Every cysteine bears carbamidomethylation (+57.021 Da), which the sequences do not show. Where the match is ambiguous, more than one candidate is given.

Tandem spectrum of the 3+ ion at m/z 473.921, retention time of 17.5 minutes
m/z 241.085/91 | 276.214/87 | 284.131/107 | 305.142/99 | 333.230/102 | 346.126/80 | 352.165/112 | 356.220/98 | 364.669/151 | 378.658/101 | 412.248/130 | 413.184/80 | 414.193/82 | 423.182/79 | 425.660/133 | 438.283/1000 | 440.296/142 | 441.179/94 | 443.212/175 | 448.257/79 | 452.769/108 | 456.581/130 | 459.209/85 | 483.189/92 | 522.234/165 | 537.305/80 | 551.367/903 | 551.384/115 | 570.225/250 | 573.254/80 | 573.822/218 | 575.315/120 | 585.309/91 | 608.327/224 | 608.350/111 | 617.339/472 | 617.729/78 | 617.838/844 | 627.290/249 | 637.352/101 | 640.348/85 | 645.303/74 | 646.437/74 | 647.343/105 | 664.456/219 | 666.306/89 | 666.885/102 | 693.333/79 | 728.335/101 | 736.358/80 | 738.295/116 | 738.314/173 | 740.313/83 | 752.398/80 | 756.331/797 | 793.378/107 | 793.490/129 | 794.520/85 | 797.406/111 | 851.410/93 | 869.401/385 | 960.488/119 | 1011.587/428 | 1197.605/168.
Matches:
  SVSHSEELLYKK: 0.90
Modifications: none
Elemental formula: C63H102N16O21
Cleavages seen: 7 of 11
Neutral mass: 1418.741 Da
Order not shown by the fragments: H4-E6, Y10-K12
Annotated peaks:
305.142: b6-H2O^2+
378.658: b7^2+
438.283: y3
441.179: internal SHSE
452.769: y7-H2O^2+
483.189: internal HSEE
551.367: y4
573.822: y9^2+
608.327: y10-H2O^2+
617.339: y10^2+
627.290: b6
664.456: y5
666.885: y11^2+
728.335: a7
738.314: b7-H2O
756.331: b7
793.490: y6
851.410: b8-H2O
869.401: b8

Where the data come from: Species: Arabidopsis thaliana. The sample: material: seedlings; time: 10 days; extract: anti-GFP immunoprecipitation. Digestion protease: trypsin. Fragment spectra were generated by CID and measured on timsTOF Pro.